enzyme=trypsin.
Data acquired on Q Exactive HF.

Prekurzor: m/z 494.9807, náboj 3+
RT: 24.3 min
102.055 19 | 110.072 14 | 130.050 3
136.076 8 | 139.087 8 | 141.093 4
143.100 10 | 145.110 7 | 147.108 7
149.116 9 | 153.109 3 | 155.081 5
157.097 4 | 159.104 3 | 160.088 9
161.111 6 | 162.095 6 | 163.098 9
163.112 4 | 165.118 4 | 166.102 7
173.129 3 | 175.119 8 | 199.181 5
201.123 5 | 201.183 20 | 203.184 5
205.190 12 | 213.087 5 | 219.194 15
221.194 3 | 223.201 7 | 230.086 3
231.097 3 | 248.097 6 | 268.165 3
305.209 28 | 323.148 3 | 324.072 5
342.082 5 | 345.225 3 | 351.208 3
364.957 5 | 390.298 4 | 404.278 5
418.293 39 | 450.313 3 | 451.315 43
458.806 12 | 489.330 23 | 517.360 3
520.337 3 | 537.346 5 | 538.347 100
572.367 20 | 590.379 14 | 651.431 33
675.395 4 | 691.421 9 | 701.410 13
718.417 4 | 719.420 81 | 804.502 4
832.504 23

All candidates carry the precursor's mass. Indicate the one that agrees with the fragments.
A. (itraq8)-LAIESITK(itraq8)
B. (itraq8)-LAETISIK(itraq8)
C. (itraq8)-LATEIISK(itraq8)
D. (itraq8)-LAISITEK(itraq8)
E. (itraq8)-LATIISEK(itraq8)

(itraq8)-LATEIISK(itraq8), candidate C. Matched fragment ions of the b and y series: 3 for A, 6 for B, 8 for C, 3 for D and 4 for E.

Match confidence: 99%
Fragment ions:
ion	m/z
y2	538.347
b4	719.420
y1	451.315
b1	418.293
y3	651.431
cleaved tag	305.209
b5	832.504
b2	489.330
b3-H2O	572.367
immonium E	102.055
b3	590.379
b4-H2O	701.410
a4	691.421
int TE-H2O	213.087
int IS	201.123
a1	390.298
y2-H2O	520.337
int TE	231.097
int IS-CO	173.129